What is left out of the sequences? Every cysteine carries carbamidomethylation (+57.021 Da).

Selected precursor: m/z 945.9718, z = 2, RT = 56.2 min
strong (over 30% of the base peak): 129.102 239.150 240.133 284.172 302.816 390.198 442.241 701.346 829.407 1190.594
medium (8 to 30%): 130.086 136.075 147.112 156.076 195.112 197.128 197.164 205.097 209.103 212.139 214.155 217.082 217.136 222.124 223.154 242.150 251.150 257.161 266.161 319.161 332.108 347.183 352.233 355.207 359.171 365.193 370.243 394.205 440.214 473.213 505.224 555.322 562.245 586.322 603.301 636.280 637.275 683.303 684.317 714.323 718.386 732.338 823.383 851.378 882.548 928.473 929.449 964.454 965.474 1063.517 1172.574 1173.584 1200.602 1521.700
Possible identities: {"KQLSEDPFNNYLSAHK": "99%"}
Elemental formula: C84H127N23O27
Error: +1.0 ppm
Source protein: 30S ribosomal protein S1 (rpsA, B4ET27)
Protein positions: 434-449
Peak assignments: y1-H2O 129.102, y1-NH3 130.086, Imm-Y 136.075, y1 147.112, b2-H2O 239.150, b2-NH3 240.133, b2 257.161, y2-H2O 266.161, y2 284.172, int SED 332.108, b3-H2O 352.233, y3 355.207, int PFN 359.171, b3 370.243, y4 442.241, int PFNN 473.213, y5 555.322, b5 586.322, int PFNNY 636.280, b6-NH3 684.317, b6 701.346, y6 718.386, y8-H2O 928.473, y8-NH3 929.449, y10-H2O 1172.574, y10-H2O isotope 1173.584, y10 1190.594, y13 1521.700

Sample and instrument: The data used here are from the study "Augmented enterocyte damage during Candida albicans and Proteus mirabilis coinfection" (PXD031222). The study's record names Candida albicans and Proteus mirabilis HI4320. Conditions of this sample: strain: HI4320; medium: KBM cell culture medium; treatment: none (unconditioned medium); time: 5 h. Cleaved with trypsin. What were the spectra measured on? Q Exactive HF.